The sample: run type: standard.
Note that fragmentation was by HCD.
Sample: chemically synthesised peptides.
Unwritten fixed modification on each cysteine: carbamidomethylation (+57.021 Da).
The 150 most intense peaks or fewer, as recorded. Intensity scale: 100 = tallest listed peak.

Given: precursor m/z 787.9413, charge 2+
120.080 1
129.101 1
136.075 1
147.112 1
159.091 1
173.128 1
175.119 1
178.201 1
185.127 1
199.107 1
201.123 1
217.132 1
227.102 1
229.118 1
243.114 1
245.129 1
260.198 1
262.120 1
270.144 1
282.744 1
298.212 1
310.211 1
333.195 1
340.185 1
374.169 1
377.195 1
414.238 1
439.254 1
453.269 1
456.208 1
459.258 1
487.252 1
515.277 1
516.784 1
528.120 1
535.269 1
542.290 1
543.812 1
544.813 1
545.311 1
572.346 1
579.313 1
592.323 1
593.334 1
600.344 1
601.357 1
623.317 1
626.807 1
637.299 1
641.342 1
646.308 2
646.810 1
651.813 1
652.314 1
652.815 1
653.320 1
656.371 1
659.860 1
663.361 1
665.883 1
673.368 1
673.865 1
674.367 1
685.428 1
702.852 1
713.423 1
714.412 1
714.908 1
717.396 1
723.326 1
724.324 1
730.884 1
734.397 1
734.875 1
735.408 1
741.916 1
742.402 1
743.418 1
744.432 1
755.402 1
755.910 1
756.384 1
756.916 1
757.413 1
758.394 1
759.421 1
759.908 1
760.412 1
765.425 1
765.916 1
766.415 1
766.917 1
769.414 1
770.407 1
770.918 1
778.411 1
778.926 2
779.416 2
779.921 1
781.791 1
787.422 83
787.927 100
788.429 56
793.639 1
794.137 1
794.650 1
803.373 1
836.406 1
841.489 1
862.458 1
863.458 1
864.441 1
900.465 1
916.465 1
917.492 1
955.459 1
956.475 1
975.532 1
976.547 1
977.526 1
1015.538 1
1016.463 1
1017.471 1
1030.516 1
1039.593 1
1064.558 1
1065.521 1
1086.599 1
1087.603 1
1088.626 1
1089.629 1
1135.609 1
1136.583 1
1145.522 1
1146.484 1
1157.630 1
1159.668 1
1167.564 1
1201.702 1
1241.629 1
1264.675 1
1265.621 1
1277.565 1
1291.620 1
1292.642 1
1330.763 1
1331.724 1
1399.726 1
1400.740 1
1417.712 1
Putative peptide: FPEILLQAASKMAR
Probability correct: 99%
Elemental formula: C71H119N19O19S; Monoisotopic mass: 1573.8650 Da; Precursor error: +1.9 ppm; Explained intensity: 7%; Order not shown by the fragments: S10-K11, M12-A13
Explained peaks:
| m/z | ion |
|---|---|
| 120.080 | F immonium |
| 175.119 | y1+ |
| 217.132 | a2+ |
| 245.129 | b2+ |
| 340.185 | int(PEI) |
| 374.169 | b3+ |
| 377.195 | y3+ |
| 453.269 | int(PEIL) |
| 459.258 | a4+ |
| 487.252 | b4+ |
| 544.813 | y10++ |
| 545.311 | y10++ 13C |
| 572.346 | a5+ |
| 592.323 | y5+ |
| 600.344 | b5+ |
| 601.357 | y11++ |
| 656.371 | b12-H2O++ |
| 663.361 | y6+ |
| 665.883 | y12++ |
| 685.428 | a6+ |
| 713.423 | b6+ |
| 714.412 | y13++ |
| 714.908 | y13++ 13C |
| 734.397 | y7+ |
| 778.926 | prec-H2O++ |
| 779.416 | prec-NH3++ |
| 779.921 | prec-NH3++ 13C |
| 841.489 | b7+ |
| 862.458 | y8+ |
| 863.458 | y8+ 13C |
| 975.532 | y9+ |
| 1088.626 | y10+ |
| 1089.629 | y10+ 13C |
| 1201.702 | y11+ |
| 1330.763 | y12+ |
| 1400.740 | b13+ |